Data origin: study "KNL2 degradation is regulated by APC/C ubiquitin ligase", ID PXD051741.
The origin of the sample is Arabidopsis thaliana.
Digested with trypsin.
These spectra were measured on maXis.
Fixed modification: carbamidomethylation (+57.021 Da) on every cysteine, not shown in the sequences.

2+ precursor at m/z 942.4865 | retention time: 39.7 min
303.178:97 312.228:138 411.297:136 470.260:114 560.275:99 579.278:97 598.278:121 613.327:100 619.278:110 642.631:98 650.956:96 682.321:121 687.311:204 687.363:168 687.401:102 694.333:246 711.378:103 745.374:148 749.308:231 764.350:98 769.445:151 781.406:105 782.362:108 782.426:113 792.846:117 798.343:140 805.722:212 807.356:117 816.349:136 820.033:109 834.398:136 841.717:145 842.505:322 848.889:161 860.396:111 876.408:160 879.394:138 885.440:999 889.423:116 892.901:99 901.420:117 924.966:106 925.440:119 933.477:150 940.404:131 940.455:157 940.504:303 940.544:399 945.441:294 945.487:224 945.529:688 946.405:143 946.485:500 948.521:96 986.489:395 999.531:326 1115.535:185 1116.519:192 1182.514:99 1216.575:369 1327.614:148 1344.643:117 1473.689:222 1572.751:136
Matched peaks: 303.178 -> y2+ +QR; 885.440 -> y7+; 986.489 -> y8+ +T; 1115.535 -> y9+ +E; 1216.575 -> y10+ +T; 1344.643 -> y11+ +Q; 1473.689 -> y12+ +E; 1572.751 -> y13+ +V; 312.228 -> b3+ +VLV; 411.297 -> b4+ +V; 769.445 -> b7+ +EQT; 999.531 -> b9+ +ET; 1327.614 -> y11-NH3+; 933.477 -> parent-H2O++
Hits:
1) VLVVEQTETPDQLEQR	0.99
Molecular formula: C80H134N22O30
Calculated monoisotopic mass: 1882.9636 Da
Precursor neutral mass: 1882.958 Da
Residues whose order the peaks leave open: V1-V3, P10-E14, Q15-R16